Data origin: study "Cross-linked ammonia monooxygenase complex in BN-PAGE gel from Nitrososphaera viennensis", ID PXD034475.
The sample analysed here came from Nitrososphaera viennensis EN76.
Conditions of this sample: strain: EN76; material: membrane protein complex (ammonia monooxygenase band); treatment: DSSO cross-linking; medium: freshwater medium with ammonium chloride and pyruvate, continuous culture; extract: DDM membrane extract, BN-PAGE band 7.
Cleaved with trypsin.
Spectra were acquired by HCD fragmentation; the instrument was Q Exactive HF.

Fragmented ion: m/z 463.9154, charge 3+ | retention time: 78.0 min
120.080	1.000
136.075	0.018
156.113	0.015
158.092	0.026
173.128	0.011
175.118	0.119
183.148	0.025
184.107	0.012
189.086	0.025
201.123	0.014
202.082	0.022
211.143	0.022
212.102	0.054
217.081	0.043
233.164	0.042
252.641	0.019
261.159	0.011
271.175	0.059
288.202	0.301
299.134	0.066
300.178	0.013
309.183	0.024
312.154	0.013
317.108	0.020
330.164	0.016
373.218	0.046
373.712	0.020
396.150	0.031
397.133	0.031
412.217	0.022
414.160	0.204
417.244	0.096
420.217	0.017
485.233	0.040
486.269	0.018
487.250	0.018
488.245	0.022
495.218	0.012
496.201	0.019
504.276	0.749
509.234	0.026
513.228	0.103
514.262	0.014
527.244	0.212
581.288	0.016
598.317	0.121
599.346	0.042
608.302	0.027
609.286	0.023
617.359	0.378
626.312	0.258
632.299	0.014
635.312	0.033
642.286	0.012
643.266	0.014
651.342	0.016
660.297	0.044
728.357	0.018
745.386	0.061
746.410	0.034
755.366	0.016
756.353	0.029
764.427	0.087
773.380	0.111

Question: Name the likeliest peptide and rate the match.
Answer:
1. LPNSDVFLSEIR, almost certain

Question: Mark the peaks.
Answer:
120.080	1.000 [immonium F]
136.075	0.018 [?]
156.113	0.015 [?]
158.092	0.026 [y(1)-17]
173.128	0.011 [internal LS-28]
175.118	0.119 [y(1)]
183.148	0.025 [a(2)]
184.107	0.012 [internal PN-28]
189.086	0.025 [internal SE-28]
201.123	0.014 [internal LS]
202.082	0.022 [internal NS]
211.143	0.022 [b(2)]
212.102	0.054 [internal PN]
217.081	0.043 [internal SE]
233.164	0.042 [internal FL-28]
252.641	0.019 [y(4)(2+)]
261.159	0.011 [internal FL]
271.175	0.059 [y(2)-17]
288.202	0.301 [y(2)]
299.134	0.066 [internal PNS]
300.178	0.013 [y(5)-18(2+)]
309.183	0.024 [y(5)(2+)]
312.154	0.013 [internal LSE-18]
317.108	0.020 [internal NSD]
330.164	0.016 [internal LSE]
373.218	0.046 [?]
373.712	0.020 [y(6)-18(2+)]
396.150	0.031 [?]
397.133	0.031 [?]
412.217	0.022 [b(4)]
414.160	0.204 [internal PNSD]
417.244	0.096 [y(3)]
420.217	0.017 [?]
485.233	0.040 [?]
486.269	0.018 [y(4)-18]
487.250	0.018 [y(4)-17]
488.245	0.022 [?]
495.218	0.012 [?]
496.201	0.019 [?]
504.276	0.749 [y(4)]
509.234	0.026 [b(5)-18]
513.228	0.103 [internal PNSDV]
514.262	0.014 [?]
527.244	0.212 [b(5)]
581.288	0.016 [?]
598.317	0.121 [a(6)]
599.346	0.042 [y(5)-18]
608.302	0.027 [b(6)-18]
609.286	0.023 [b(6)-17]
617.359	0.378 [y(5)]
626.312	0.258 [b(6)]
632.299	0.014 [?]
635.312	0.033 [?]
642.286	0.012 [?]
643.266	0.014 [?]
651.342	0.016 [?]
660.297	0.044 [internal PNSDVF]
728.357	0.018 [?]
745.386	0.061 [a(7)]
746.410	0.034 [y(6)-18]
755.366	0.016 [b(7)-18]
756.353	0.029 [b(7)-17]
764.427	0.087 [y(6)]
773.380	0.111 [b(7)]